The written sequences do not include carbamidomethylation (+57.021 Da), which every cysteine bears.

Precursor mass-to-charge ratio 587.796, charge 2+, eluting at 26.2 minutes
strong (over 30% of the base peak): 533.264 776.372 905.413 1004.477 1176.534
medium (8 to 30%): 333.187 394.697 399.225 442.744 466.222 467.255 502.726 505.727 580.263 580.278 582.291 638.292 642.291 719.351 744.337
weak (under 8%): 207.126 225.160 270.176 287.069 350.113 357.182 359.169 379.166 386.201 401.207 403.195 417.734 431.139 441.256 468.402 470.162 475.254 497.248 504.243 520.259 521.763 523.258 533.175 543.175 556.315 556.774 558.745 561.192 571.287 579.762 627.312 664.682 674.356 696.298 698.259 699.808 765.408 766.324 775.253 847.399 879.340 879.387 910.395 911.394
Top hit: VAVEGWAEASR
Confidence in the match: confident
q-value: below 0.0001
From protein: 1-(5-phosphoribosyl)-5-[(5-phosphoribosylamino)methylideneamino] imidazole-4-carboxamide isomerase (hisA, Q57AH4)
Precursor neutral mass: 1173.577 Da
Identified fragments:
333.19	y3
399.23	b4
533.26	y5
719.35	y6
776.37	y7
905.41	y8
1004.48	y9

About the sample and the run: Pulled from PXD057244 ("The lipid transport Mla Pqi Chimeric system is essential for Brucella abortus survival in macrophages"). Sample organism: Brucella abortus. Sample details: material: cell lysate; extract: Strep-tag affinity pull-down of MpcA (MagStrep XT beads). enzyme=trypsin. Measurements were performed with timsTOF Pro as the instrument.